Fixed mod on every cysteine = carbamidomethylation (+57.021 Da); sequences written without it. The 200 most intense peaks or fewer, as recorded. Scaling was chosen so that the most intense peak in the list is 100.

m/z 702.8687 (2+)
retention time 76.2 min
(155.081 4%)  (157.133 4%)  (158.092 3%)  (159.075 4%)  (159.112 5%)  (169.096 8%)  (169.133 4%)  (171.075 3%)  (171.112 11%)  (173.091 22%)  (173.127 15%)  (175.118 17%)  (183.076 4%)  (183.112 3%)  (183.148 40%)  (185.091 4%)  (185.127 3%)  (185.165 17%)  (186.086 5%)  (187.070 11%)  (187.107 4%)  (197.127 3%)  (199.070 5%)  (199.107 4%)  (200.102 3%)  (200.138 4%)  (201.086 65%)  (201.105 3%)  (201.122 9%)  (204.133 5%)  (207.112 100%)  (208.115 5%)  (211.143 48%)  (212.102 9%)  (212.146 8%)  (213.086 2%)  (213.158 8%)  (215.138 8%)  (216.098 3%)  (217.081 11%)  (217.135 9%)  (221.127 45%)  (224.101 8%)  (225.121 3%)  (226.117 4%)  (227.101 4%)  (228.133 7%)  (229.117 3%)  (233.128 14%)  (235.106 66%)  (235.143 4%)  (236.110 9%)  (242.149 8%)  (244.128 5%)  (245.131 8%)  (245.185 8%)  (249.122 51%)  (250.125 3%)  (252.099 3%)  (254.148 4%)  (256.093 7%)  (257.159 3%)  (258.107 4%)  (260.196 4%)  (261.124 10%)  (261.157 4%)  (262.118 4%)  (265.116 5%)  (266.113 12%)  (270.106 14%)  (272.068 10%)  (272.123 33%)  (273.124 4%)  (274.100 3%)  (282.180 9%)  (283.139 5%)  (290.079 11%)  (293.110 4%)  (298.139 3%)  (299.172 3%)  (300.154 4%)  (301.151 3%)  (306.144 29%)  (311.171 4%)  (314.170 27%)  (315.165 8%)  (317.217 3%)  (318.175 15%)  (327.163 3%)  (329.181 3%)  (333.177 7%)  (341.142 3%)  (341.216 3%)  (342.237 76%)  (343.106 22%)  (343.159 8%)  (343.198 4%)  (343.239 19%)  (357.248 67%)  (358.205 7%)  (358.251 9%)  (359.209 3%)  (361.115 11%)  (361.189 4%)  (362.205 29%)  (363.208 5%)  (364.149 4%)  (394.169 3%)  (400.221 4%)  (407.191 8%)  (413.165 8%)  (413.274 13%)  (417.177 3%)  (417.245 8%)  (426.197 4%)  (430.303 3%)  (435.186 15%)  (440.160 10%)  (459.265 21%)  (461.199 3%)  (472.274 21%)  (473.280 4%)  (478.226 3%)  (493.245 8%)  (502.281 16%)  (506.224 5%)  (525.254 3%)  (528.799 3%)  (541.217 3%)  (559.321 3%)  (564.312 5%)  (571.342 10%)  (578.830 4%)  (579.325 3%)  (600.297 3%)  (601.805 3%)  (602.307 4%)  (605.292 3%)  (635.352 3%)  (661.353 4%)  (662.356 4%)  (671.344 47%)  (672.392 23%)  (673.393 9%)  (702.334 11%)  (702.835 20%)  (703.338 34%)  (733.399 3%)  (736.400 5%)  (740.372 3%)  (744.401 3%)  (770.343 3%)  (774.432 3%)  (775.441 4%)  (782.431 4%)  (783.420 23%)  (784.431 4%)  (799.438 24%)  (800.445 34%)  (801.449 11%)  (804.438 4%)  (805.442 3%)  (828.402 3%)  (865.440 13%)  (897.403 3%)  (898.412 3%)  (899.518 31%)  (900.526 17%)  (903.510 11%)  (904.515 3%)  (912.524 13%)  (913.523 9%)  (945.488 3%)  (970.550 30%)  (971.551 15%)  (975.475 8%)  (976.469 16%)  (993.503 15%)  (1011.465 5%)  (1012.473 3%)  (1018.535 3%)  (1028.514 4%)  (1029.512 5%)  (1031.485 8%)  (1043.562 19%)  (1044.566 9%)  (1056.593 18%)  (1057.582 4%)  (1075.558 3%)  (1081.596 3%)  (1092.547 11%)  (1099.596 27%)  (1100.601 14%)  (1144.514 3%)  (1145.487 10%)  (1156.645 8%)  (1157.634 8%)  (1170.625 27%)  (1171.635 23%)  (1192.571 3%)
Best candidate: AYAEAVQTVDPIK
Conf.: 99%
Not ruled out: none close
Theoretical neutral mass: 1403.7296 Da
Matched intensity: 32%
Backbone bonds with an ion: 10 of 12
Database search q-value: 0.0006
Order not shown by the fragments: A1-Y2, I12-K13
Identified fragments:
a2	207.112
y3	357.248
b2	235.106
y7	800.445
internal AEA	272.123
y8	899.518
y9	970.550
b3	306.144
y10	1099.596
y11	1170.625
y11 isotope	1171.635
y7-NH3	783.420
y6	672.392
y4	472.274
y8 isotope	900.526
y9 isotope	971.551
b4	435.186
y10 isotope	1100.601
y7 isotope	801.449
y5	571.342
y3 isotope	358.251
y6 isotope	673.393
b2 isotope	236.110
a4	407.191
b5	506.224
a2 isotope	208.115
internal VQT-H2O	311.171
y2	260.196
y7-H2O	782.431
y4 isotope	473.280
internal EAV	300.154
internal AEA isotope	273.124
internal YAE	364.149
b4-H2O	417.177
a5	478.226
internal VQT	329.181
b6	605.292
internal AVQ	299.172

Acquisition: Proteolytic enzyme: trypsin. Spectra from Q Exactive, fragmentation method HCD.